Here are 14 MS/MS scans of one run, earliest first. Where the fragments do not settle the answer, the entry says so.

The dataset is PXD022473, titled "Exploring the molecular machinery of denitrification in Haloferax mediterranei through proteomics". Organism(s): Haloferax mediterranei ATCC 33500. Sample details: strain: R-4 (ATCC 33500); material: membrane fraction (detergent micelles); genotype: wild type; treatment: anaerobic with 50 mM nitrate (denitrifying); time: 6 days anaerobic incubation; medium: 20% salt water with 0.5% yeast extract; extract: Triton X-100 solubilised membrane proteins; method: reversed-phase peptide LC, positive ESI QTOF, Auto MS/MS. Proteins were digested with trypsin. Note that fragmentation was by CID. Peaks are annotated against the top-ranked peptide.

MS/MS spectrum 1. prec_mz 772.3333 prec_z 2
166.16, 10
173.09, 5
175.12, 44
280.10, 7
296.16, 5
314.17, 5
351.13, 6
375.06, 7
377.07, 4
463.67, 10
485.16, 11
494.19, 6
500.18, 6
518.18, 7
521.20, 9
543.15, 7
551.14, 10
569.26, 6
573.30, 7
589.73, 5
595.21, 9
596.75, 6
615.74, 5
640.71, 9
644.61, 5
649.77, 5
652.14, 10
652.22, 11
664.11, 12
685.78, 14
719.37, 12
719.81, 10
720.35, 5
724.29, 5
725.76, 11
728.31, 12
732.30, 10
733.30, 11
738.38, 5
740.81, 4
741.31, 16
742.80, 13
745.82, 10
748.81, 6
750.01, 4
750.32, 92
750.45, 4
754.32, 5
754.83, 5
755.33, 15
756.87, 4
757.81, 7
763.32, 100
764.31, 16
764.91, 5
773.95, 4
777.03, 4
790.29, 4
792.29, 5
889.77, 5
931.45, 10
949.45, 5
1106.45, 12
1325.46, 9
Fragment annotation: no ion series assigned
Best candidate: no peptide assigned

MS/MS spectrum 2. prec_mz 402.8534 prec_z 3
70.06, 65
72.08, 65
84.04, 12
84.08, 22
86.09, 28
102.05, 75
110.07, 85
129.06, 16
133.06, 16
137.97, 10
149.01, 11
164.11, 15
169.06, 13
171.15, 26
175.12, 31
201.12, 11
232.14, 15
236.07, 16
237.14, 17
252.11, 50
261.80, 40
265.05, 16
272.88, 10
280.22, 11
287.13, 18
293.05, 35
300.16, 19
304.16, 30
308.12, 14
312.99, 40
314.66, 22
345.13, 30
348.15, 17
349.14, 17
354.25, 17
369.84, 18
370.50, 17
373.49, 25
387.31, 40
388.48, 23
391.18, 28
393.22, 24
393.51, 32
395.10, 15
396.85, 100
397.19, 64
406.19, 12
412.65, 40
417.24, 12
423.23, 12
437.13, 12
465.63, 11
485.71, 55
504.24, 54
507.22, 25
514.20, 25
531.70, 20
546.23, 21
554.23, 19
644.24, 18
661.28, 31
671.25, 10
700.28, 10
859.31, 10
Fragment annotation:
mz,ion
175.12,y1 +R
304.16,y2 +E
417.24,y3 +I
485.71,y8++
554.23,y9++ +H
237.14,b2 +VH
345.13,b6++
287.13,y2-NH3
671.25,b6-H2O
396.85,precursor-H2O+++
72.08,V immonium
86.09,L/I immonium
102.05,E immonium
110.07,H immonium
Best candidate: VHDALDTIER plus a calcium ion in place of two protons (+37.947 Da), site not determined
Chance of being right: 90%

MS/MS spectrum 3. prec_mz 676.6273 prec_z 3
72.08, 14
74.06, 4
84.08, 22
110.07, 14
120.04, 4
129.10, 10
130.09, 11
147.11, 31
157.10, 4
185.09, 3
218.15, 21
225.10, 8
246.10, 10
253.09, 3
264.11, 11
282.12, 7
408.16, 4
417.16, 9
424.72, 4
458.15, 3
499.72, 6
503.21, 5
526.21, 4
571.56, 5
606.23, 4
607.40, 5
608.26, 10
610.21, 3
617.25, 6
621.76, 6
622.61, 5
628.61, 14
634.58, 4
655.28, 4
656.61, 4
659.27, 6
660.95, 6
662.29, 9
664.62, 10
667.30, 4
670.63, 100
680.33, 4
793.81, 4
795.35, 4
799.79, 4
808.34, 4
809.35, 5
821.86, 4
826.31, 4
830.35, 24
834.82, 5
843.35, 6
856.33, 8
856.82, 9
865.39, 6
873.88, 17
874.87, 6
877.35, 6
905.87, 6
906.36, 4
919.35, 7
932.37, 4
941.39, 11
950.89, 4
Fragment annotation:
mz,ion
147.11,y1 +K
218.15,y2 +A
617.25,y11++
830.35,y15++
873.88,y16++ +S
282.12,b3 +GSH
680.33,b7
795.35,b8 +D
856.33,b16++
905.87,b17++ +V
941.39,b18++ +A
129.10,y1-H2O
130.09,y1-NH3
608.26,y11-H2O++
821.86,y15-NH3++
264.11,b3-H2O
932.37,b18-H2O++
670.63,precursor-H2O+++
157.10,internal-SP-CO
185.09,internal-SP
225.10,internal-SH
72.08,V immonium
84.08,K-NH3 immonium
110.07,H immonium
Best candidate: GSHSPTLDFQNDTSGEVAK with a calcium ion in place of two protons (+37.947 Da) (unlocalised)
Chance of being right: 40%

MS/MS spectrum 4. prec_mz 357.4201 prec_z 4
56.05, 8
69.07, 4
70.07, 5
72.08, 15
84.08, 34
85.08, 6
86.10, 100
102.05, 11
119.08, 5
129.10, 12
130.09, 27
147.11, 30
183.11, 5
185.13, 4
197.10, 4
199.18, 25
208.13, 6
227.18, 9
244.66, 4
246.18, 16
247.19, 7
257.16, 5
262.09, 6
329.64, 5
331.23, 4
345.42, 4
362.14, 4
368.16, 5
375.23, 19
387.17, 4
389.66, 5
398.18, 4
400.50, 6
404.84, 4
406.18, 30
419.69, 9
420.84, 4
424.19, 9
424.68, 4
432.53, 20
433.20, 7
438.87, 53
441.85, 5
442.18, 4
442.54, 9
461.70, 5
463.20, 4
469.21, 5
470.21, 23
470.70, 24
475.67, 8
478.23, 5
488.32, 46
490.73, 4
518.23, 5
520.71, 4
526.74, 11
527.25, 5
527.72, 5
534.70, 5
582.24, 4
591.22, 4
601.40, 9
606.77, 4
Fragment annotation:
mz,ion
147.11,y1 +K
246.18,y2 +V
398.18,y7++
470.21,y9++ +GS
526.74,y10++ +I
606.77,y11++ +C[+57.0215]
129.10,y1-H2O
130.09,y1-NH3
389.66,y7-NH3++
461.70,y9-NH3++
518.23,y10-NH3++
72.08,V immonium
84.08,K-NH3 immonium
86.10,L/I immonium
102.05,E immonium
85.08,K-NH3 immonium isotope
Best candidate: LTC[+57.0215]IGSPVADEVK, carrying a calcium ion in place of two protons (+37.947 Da) at an undetermined site
Chance of being right: 40%

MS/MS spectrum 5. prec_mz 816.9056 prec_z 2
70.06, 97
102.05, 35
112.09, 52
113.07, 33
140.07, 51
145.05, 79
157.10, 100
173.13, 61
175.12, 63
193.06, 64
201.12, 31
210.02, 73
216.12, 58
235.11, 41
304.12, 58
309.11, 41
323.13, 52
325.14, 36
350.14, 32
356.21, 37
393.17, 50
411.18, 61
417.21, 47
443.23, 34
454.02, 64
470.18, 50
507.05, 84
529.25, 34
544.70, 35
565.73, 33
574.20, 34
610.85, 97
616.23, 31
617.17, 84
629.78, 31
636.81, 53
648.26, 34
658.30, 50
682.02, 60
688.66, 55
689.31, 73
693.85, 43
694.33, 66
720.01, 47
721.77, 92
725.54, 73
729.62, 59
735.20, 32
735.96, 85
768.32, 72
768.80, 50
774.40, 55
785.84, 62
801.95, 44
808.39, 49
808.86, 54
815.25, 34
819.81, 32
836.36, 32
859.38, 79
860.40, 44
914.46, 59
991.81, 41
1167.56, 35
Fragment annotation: no ion series assigned
Best candidate: unknown

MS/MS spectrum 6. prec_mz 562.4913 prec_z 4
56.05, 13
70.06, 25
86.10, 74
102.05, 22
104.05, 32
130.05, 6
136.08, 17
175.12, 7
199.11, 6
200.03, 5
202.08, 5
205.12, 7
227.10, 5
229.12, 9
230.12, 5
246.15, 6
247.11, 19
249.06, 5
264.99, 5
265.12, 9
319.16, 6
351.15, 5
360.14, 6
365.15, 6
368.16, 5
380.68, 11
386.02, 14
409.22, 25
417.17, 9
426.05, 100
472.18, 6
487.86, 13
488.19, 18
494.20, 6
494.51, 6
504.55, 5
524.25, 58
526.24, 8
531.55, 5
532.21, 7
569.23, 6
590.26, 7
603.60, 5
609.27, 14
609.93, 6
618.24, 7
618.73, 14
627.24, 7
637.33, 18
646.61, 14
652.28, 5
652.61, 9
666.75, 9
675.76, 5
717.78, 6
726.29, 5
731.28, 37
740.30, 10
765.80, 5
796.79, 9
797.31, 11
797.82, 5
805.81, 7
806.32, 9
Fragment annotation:
mz,ion
246.15,y2 +AR
409.22,y3 +Y
205.12,y3++
524.25,y4 +D
637.33,y5 +I
319.16,y5++
590.26,y16+++
609.27,y17+++ +G
652.28,y18+++ +E
627.24,b12++
675.76,b13++ +P
740.30,b14++ +E
805.81,b15++ +M
618.24,b12-H2O++
666.75,b13-H2O++
731.28,b14-H2O++
796.79,b15-H2O++
102.05,a1
265.12,a2
70.06,P immonium
86.10,L/I immonium
104.05,M immonium
136.08,Y immonium
652.61,y18+++ isotope
806.32,b15++ isotope
Best candidate: EYEGGIAVGSHDPEMIDYAR plus a calcium ion in place of two protons (+37.947 Da), site not determined
Chance of being right: 90%

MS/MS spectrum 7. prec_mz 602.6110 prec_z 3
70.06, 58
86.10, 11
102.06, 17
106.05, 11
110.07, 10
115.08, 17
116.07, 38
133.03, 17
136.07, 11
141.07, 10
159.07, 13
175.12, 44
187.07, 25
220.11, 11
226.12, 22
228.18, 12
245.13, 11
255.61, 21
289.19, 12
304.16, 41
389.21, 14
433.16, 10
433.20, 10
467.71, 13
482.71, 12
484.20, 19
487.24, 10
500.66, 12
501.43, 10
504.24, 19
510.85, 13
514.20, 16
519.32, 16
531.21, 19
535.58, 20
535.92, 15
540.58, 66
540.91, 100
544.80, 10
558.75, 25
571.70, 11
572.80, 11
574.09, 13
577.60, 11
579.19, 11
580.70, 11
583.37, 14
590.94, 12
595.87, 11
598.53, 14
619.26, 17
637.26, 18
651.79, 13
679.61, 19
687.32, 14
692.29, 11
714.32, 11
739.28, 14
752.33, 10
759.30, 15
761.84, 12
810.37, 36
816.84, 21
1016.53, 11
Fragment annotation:
mz,ion
175.12,y1 +R
304.16,y2 +E
433.20,y3 +E
504.24,y4 +A
619.26,y5 +D
761.84,y12++
810.37,y13++ +P
540.58,y13+++
187.07,b2 +GE
651.79,b11++
687.32,b12++ +A
433.16,y7-H2O++
159.07,a2
70.06,P immonium
86.10,L/I immonium
110.07,H immonium
136.07,Y immonium
540.91,y13+++ isotope
Best candidate: GEPLLYLHPEDAEER and a potassium ion in place of a proton (+37.956 Da), position not fixed by the fragments
Chance of being right: 90%

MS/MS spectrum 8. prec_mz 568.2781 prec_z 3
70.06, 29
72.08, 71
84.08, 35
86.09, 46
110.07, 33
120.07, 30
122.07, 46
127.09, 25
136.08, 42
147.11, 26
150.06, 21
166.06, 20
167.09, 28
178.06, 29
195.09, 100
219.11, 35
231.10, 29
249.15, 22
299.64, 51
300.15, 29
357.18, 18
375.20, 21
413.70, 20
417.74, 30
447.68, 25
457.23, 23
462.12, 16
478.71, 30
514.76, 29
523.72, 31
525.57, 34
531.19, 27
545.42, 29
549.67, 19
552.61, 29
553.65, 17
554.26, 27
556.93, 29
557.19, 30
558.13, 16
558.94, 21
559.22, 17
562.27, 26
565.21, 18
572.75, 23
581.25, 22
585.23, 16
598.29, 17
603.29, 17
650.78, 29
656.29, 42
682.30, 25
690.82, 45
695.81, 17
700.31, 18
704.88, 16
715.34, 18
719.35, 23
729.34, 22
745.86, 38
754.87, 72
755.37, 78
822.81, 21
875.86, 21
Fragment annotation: no ion series assigned
Best candidate: not identified

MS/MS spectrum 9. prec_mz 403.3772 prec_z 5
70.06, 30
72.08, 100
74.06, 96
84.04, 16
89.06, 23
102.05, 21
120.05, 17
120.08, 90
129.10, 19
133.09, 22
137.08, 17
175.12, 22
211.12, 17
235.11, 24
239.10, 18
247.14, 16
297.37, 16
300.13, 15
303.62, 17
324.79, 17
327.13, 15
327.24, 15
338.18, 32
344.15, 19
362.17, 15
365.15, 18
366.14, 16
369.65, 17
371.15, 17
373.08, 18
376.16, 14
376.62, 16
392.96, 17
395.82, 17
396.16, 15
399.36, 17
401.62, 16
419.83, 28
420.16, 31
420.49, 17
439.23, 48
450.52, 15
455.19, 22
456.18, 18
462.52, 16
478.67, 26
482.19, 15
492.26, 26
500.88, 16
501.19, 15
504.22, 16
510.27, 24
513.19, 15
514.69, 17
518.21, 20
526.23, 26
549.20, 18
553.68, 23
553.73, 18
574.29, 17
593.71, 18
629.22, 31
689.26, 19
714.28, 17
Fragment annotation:
mz,ion
175.12,y1 +R
338.18,y2 +Y
439.23,y3 +T
510.27,y4 +A
455.19,y7++ +D[+37.9469]FV
526.23,y9++ +AA
714.28,b6
492.26,y4-H2O
482.19,y8-NH3++
72.08,V immonium
74.06,T immonium
102.05,E immonium
120.08,F immonium
Best candidate: FHNGEEFTAADFVATYR with a calcium ion in place of two protons (+37.947 Da); the site is not settled
Chance of being right: 90%

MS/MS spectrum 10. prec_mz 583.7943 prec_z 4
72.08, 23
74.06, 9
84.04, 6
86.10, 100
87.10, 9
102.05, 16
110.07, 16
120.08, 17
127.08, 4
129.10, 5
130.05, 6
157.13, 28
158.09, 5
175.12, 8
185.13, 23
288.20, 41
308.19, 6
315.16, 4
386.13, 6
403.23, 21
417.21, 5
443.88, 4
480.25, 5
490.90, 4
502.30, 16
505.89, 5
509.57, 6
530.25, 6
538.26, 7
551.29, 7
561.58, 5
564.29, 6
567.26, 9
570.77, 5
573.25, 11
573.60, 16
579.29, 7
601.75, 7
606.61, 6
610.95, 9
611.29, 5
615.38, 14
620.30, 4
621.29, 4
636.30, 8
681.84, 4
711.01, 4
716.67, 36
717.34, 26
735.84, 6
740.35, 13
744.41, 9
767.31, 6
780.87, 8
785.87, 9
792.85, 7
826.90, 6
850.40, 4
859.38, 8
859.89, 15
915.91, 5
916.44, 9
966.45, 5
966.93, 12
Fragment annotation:
mz,ion
175.12,y1 +R
288.20,y2 +L
403.23,y3 +D
502.30,y4 +V
615.38,y5 +L
308.19,y5++
744.41,y6 +E
792.85,y16++
716.67,y21+++
740.35,y22+++ +A
185.13,b2 +LA
859.38,b18++
915.91,b19++ +L
158.09,y1-NH3
785.87,b17-H2O++
850.40,b18-H2O++
157.13,a2
579.29,precursor-H2O++++
72.08,V immonium
74.06,T immonium
84.04,E-H2O immonium
86.10,L/I immonium
102.05,E immonium
110.07,H immonium
87.10,L/I immonium isotope
859.89,b18++ isotope
Best candidate: LALEHALAGASEAGGTTELVDLR + a calcium ion in place of two protons (+37.947 Da) (site open)
Chance of being right: 40%

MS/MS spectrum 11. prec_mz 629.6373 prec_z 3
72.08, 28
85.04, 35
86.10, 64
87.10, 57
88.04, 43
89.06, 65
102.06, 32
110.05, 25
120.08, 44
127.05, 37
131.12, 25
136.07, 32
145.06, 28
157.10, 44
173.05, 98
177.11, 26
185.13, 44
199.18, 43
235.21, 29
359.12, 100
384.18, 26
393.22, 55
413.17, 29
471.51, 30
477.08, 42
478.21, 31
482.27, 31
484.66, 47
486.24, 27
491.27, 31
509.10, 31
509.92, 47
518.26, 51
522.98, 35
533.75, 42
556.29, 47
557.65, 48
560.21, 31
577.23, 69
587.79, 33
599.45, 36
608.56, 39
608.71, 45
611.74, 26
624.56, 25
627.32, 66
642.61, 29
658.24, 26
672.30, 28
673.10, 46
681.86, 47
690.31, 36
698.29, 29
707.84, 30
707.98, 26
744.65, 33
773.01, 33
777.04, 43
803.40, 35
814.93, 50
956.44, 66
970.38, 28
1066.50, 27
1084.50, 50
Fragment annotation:
mz,ion
393.22,y3 +FAR
556.29,y4 +Y
627.32,y5 +A
956.44,y8 +N[+0.9840]DV
1084.50,y9 +Q
173.05,b2 +GD
359.12,b4 +AD
577.23,b6 +FA
690.31,b7 +L
803.40,b8 +I
1066.50,y9-H2O
533.75,y9-H2O++
672.30,b7-H2O
145.06,a2
72.08,V immonium
86.10,L/I immonium
120.08,F immonium
Best candidate: GDADFALIQN[+0.9840]DVAYFAR
Chance of being right: 95%
PTMs: deamidation on N10
Monoisotopic mass: 1885.8846 Da
Cleavages seen: 9 of 16
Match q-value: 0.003
Residues whose order the peaks leave open: G1-D2, A3-D4, F5-A6, N10-V12, F15-R17

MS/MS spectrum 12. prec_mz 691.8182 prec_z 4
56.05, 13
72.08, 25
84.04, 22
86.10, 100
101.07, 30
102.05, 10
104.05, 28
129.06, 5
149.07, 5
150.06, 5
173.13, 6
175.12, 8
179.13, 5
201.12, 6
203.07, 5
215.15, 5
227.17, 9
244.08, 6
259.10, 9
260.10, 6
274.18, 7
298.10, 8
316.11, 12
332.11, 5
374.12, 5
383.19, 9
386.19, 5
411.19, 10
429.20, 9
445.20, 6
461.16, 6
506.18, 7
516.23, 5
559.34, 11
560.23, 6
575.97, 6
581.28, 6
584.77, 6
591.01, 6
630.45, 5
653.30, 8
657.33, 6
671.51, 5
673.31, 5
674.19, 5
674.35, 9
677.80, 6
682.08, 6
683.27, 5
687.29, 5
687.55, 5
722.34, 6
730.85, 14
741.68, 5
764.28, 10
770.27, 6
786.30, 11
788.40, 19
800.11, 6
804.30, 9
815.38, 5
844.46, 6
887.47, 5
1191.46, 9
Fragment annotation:
mz,ion
175.12,y1 +R
274.18,y2 +V
559.34,y4 +K[+43.0058]N
674.35,y5 +D
788.40,y6 +N
887.47,y7 +V
730.85,y12++
316.11,b3 +EGE
429.20,b4 +I
804.30,b7 +EMD
1191.46,b10 +MQQ
657.33,y5-NH3
386.19,y6-NH3++
722.34,y12-NH3++
298.10,b3-H2O
411.19,b4-H2O
786.30,b7-H2O
102.05,a1
687.55,precursor-NH3++++
173.13,internal-LS-CO
201.12,internal-LS
203.07,internal-SD
260.10,internal-MQ
332.11,internal-SDE
506.18,internal-MDMQ
72.08,V immonium
84.04,E-H2O immonium
86.10,L/I immonium
104.05,M immonium
Best candidate: EGEIEMDMQQILSDEEVNDK[+43.0058]NVR
Chance of being right: 90%
PTMs: carbamylation on K20
Monoisotopic mass: 2763.2327 Da
Cleavages seen: 11 of 22
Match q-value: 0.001
Residues whose order the peaks leave open: E1-E3, E5-D7, M8-Q10, L12-E16, K20-N21

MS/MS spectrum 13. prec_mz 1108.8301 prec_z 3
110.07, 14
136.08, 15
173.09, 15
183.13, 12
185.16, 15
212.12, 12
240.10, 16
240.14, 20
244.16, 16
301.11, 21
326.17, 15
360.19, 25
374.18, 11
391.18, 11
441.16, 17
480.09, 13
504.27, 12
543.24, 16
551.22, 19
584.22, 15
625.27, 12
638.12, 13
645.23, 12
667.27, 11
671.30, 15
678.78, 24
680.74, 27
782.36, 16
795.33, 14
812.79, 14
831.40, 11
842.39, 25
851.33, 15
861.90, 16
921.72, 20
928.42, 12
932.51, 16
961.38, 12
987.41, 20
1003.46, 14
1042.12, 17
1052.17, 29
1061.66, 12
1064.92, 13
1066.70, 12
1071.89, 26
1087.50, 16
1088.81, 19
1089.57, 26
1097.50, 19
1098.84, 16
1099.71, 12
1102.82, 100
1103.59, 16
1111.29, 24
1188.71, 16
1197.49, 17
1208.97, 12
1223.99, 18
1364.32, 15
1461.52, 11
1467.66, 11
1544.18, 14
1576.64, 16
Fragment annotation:
mz,ion
504.27,y4
842.39,b7
1197.49,b22++
1467.66,b27++
861.90,y16-NH3++
173.09,a2
1102.82,precursor-H2O+++
Best candidate: AEEIRQDGQEQADDIIAAAESDAENILESR, carrying a calcium ion in place of two protons (+37.947 Da) at an undetermined site
Chance of being right: 35%

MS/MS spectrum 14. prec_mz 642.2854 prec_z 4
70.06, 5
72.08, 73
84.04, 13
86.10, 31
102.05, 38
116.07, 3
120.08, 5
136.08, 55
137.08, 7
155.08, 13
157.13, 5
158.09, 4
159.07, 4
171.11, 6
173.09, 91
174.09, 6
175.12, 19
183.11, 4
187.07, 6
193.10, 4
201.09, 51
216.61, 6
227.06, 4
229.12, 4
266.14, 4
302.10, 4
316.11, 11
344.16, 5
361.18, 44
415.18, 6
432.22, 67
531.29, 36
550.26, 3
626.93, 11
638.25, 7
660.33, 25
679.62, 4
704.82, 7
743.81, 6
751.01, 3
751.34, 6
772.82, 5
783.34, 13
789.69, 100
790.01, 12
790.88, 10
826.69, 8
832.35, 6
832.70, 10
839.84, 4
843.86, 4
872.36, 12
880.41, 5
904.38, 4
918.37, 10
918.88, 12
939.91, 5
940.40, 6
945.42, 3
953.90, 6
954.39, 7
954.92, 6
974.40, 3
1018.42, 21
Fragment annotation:
mz,ion
175.12,y1 +R
361.18,y3 +GE
432.22,y4 +A
216.61,y4++
531.29,y5 +V
266.14,y5++
660.33,y6 +E
880.41,y8 +GY
201.09,b2 +AE
316.11,b3 +D
158.09,y1-NH3
344.16,y3-NH3
173.09,a2
171.11,internal-VA
229.12,internal-DL
302.10,internal-DAD
415.18,internal-DADL
72.08,V immonium
84.04,E-H2O immonium
86.10,L/I immonium
102.05,E immonium
136.08,Y immonium
Best candidate: AEDADLLETILADYDGYEVAGER and a calcium ion in place of two protons (+37.947 Da), position not fixed by the fragments
Chance of being right: 40%